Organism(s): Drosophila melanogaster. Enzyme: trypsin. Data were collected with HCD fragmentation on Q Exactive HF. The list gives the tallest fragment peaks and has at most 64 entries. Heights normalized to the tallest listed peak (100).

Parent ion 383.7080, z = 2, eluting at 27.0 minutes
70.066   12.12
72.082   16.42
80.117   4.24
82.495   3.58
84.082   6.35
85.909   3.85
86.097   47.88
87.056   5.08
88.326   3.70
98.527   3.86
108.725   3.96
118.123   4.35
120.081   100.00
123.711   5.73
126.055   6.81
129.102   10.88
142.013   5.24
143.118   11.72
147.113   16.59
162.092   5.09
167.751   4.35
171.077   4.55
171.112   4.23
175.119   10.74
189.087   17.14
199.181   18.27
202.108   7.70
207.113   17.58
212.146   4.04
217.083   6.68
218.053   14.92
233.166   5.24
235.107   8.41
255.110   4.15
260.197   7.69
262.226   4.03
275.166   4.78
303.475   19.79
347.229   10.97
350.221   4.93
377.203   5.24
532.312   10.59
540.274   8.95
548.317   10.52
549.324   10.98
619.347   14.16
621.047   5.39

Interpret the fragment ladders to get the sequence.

Precursor at m/z 383.7080 and 2+, hence neutral mass 765.401 Da.

The y ladder begins at 19.018 (water plus a proton) and is read from the C-terminus:
y1 147.113: +128.095 = K
y2 260.197: +113.084 = L/I
y3 347.229: +87.032 = S
y5 532.312: +185.083 = perhaps A + N, or G + Q (order unknown)
y6 619.347: +87.035 = S
Difference between MH+ and the last y ion: 147.06 = F

Result: FS<185.083>SLK, incomplete where a mass is shown. Mass does not tell L from I, so L stands for either.

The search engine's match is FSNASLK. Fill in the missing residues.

NA weighs 185.080, for the gap of 185.083.
Whole peptide: calculated 765.402 Da, measured 765.401.

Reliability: 98%
Interpreted peaks: 147.113 (y1), 260.197 (y2), 347.229 (y3), 532.312 (y5), 619.347 (y6), 235.107 (b2), 129.102 (y1-H2O), 207.113 (a2), 84.082 (imm(K-NH3)), 86.097 (imm(L/I)), 87.056 (imm(N)), 120.081 (imm(F))